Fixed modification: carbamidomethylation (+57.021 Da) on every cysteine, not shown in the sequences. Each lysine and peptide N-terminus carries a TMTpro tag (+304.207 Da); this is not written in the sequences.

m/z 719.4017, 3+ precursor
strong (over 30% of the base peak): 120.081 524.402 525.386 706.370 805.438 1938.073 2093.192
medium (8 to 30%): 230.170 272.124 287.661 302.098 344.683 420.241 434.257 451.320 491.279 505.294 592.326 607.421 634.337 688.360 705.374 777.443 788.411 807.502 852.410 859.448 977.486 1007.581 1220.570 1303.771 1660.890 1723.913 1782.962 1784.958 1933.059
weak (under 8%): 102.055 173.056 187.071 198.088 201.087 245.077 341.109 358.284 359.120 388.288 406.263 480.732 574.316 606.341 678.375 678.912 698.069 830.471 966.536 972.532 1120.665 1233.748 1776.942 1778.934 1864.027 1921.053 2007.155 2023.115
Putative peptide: EAEAM(+15.99)ALLAEAERK (90%)
Monoisotopic mass: 2155.1804 Da
Intensity explained: 19%
Bond coverage: 11 of 13
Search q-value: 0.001
Source protein: Alpha-soluble NSF attachment protein (NAPA, P54920)
Stretches of unproven order: A9-E10, A11-E12
Fragment ions: 451.320 y1, 607.421 y2, 807.502 y4, 1007.581 y6, 1120.665 y7, 1233.748 y8, 434.257 b1, 505.294 b2, 634.337 b3, 705.374 b4, 852.410 b5, 788.411 b5-CH4SO, 859.448 b6-CH4SO, 972.532 b7-CH4SO, 406.263 a1, 606.341 a3, 698.069 precursor-CH4SO 3+, 102.055 imm E

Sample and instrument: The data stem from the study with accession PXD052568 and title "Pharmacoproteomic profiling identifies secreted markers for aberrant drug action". Derived from Homo sapiens. The study profiled the effects of 46 drugs and 8 tool compounds with different levels of liver-injury concern on the secretome of HepaRG hepatocyte-like cells, using TMT-based proteomics. Intracellular thermal proteome profiling was used to link dysregulated mechanisms to extracellular markers. Experimental condition: strain: HepaRG. Digestion protease: trypsin.